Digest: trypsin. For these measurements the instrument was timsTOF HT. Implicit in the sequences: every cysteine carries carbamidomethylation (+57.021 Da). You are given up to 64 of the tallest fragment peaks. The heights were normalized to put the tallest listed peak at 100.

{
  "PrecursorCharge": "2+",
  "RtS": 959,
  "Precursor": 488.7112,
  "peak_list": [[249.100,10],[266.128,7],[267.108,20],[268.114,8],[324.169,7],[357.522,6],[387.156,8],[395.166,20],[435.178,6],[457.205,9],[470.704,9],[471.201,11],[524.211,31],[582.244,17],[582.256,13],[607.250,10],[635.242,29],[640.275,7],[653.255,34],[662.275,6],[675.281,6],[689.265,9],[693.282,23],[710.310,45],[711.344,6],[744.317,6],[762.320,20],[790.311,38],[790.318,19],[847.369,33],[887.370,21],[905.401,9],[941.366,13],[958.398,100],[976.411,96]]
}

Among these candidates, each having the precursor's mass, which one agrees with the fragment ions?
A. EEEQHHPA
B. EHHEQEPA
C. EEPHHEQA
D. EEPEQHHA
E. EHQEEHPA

Option E: EHQEEHPA. Count the b and y ions that match: 5 for A, 5 for B, 2 for C, 2 for D and 10 for E.

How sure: 0.99
What each peak is:
- b2-H2O, 249.100
- b2, 267.108
- y3, 324.169
- b3, 395.166
- b7-H2O(2+), 435.178
- b4, 524.211
- y5, 582.256
- b5-H2O, 635.242
- b5, 653.255
- y6-NH3, 693.282
- y6, 710.310
- a6, 762.320
- b6, 790.311
- y7, 847.369
- b7, 887.370
- prec, 976.411